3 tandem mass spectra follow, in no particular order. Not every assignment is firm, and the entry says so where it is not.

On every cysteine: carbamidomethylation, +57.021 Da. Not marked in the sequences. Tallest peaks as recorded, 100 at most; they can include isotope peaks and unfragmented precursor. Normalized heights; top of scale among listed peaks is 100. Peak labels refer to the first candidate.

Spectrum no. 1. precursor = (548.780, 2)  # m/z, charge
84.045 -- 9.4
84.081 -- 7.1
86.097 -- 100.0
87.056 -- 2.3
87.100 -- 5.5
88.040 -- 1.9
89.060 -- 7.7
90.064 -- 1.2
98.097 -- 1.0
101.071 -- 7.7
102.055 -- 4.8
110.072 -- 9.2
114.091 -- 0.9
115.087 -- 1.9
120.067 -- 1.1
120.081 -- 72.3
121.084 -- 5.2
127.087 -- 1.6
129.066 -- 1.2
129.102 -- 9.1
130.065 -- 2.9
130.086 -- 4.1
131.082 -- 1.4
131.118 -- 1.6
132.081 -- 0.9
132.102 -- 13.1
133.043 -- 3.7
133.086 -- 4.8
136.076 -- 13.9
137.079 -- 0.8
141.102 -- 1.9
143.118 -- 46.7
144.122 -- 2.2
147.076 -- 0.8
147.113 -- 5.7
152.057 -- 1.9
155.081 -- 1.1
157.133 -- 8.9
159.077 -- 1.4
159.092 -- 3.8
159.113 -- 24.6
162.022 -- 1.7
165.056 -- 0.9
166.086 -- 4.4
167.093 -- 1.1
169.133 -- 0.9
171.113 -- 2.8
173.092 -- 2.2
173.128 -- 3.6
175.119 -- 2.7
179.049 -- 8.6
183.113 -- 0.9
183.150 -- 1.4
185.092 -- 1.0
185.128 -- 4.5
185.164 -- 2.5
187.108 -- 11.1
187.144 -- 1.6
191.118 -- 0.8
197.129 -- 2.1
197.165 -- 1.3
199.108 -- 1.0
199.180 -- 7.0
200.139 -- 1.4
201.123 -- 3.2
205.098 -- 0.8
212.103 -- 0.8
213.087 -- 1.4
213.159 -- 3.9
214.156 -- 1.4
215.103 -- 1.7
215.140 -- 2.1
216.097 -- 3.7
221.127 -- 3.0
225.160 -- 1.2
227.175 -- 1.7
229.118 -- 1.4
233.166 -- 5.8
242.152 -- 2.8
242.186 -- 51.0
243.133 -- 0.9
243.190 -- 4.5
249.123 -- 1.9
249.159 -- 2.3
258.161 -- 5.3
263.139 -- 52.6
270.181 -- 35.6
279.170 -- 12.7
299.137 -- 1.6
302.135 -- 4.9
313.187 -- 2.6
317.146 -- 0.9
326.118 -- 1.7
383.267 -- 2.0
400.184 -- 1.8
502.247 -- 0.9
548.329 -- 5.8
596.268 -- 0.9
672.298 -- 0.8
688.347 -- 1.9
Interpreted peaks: nothing assigned
ID: not identified
Measured neutral mass: 1095.545 Da

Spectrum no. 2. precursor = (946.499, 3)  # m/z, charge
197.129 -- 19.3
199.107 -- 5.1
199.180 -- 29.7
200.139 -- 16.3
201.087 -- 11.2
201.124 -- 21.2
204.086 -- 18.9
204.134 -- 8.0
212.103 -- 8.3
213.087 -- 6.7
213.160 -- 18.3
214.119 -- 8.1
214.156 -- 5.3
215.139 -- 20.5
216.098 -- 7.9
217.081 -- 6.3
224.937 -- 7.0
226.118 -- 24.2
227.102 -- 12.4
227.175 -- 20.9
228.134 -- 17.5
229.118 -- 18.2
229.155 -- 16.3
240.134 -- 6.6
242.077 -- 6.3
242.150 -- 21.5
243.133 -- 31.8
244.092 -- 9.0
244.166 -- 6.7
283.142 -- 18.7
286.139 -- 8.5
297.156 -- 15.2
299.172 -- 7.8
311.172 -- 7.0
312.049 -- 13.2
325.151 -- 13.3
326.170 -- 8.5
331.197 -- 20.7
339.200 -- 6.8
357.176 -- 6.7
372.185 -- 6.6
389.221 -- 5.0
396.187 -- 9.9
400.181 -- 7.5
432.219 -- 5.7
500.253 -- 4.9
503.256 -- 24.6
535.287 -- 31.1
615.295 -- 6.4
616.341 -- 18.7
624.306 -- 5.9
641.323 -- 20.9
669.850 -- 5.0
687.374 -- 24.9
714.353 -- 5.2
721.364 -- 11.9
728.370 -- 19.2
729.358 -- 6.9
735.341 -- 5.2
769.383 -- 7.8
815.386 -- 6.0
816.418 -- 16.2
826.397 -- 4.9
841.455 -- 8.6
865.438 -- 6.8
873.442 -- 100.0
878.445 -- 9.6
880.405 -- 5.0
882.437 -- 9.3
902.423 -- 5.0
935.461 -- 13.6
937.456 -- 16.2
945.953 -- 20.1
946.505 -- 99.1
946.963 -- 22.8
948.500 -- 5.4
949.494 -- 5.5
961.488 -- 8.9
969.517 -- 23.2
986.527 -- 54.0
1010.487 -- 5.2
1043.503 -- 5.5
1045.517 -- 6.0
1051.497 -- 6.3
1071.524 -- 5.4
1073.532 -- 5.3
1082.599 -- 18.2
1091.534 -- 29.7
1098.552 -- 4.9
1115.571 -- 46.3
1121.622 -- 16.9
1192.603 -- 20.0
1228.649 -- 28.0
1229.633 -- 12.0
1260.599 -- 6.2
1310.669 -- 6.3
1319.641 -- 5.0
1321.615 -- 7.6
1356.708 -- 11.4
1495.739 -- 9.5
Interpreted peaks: {"432.219": "y3", "503.256": "y4", "616.341": "y5", "687.374": "y6", "816.418": "y7", "873.442": "y8", "986.527": "y9", "1115.571": "y10", "1228.649": "y11", "1356.708": "y12", "878.445": "y16++", "227.175": "b2", "728.370": "b7", "841.455": "b8", "969.517": "b9", "1082.599": "b10", "669.850": "y12-H2O++", "199.180": "a2", "214.119": "int(AAA)", "286.139": "int(LN(+0.98)G)", "357.176": "int(QLN(+0.98))", "400.181": "int(LN(+0.98)GN)"}
ID: LLAAACQLQLN(+0.98)GNLQLELGEALAQER (65%); or LLAAACQLQLNGN(+0.98)LQLELGEALAQER (25%)
The fragments leave the site open.
Measured neutral mass: 2836.475 Da

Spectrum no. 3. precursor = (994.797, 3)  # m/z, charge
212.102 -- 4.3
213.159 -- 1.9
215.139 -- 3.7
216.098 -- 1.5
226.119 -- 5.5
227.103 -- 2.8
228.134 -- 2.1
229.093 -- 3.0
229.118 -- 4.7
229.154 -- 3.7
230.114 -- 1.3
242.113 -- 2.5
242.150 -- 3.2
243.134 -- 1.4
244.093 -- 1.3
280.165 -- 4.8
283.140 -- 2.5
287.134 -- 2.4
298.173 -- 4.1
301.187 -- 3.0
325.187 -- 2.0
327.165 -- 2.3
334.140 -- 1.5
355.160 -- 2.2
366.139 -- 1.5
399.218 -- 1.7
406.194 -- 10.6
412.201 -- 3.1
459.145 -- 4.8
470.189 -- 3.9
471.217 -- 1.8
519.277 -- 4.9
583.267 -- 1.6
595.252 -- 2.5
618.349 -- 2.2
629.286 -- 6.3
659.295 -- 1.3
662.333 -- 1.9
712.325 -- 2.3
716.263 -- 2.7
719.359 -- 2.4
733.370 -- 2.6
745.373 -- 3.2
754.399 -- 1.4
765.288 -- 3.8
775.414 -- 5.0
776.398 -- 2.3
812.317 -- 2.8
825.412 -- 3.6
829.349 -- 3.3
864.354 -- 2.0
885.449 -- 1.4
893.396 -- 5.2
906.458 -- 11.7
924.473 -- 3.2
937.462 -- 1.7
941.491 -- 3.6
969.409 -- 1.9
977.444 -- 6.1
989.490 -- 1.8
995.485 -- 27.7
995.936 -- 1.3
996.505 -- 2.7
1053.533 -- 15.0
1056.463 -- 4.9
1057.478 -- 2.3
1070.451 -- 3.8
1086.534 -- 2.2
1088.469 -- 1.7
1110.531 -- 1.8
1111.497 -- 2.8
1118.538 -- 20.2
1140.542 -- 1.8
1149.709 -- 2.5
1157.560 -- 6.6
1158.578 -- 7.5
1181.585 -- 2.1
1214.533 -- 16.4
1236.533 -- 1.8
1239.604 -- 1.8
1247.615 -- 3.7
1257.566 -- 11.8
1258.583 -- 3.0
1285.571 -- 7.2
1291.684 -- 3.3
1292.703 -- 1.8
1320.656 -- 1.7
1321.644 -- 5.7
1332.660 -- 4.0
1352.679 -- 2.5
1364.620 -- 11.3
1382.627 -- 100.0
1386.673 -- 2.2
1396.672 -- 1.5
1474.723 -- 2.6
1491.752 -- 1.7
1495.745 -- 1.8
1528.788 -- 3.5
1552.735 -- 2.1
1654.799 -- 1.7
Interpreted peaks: {"406.194": "y4", "519.277": "y5", "618.349": "y6", "733.370": "y7", "893.396": "y8", "1056.463": "y9", "1214.533": "y11", "1285.571": "y12", "1382.627": "y13", "1552.735": "y15", "229.093": "b2", "459.145": "b4", "716.263": "b6", "829.349": "b7", "1088.469": "b10", "1364.620": "y13-H2O", "989.490": "y19-H2O++", "812.317": "b7-NH3", "969.409": "b9-H2O", "1070.451": "b10-H2O", "212.102": "int(QT-H2O)", "213.159": "int(VI)", "215.139": "int(TL)", "226.119": "int(PAG)", "230.114": "int(QT)", "242.150": "int(LQ)", "287.134": "int(QTG)", "327.165": "int(PAGT)"}
ID: NNDDWALSATLQTGLPAGTYCDVISGDK (99%)
Intensity explained: 44% | Measured neutral mass: 2981.369 Da

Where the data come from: Species of origin: Mus musculus. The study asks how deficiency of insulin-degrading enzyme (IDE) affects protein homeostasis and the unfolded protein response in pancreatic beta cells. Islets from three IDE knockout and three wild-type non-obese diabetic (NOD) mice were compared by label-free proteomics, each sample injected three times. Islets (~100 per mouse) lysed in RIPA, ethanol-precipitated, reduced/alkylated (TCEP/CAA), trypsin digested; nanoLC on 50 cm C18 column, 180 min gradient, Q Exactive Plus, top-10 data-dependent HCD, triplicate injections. Protein digestion was performed with trypsin. Peaks come from MaxQuant's processed lists, in which most multiply charged fragments are given as 1+.